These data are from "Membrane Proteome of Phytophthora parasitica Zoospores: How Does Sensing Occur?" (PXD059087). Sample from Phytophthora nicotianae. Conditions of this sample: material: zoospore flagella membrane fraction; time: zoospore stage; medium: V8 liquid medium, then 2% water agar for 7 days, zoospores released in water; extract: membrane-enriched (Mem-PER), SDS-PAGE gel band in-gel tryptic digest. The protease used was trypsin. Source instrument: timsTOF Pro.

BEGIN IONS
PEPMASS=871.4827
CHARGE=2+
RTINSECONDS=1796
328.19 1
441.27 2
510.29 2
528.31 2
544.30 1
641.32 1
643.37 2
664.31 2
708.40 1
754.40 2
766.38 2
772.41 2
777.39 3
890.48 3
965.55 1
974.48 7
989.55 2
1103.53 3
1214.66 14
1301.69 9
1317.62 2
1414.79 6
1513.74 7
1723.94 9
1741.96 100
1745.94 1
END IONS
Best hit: EVVLSPQVLLNC[Carbamidomethyl]DKK 99%
PTMs: carbamidomethylation on C12
Formula: C76H132N20O24S
Monoisotopic mass: 1740.9444 Da
Cleavages seen: 7 of 14
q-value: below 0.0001
Order taken from the database: E1-V3, P6-Q7, N11-K15
Peaks accounted for: y5 (664.31), y6 (777.39), y7 (890.48), y8 (989.55), y10 (1214.66), y11 (1301.69), b3 (328.19), b4 (441.27), b5 (528.31), b5-H2O (510.29), precursor (1741.96)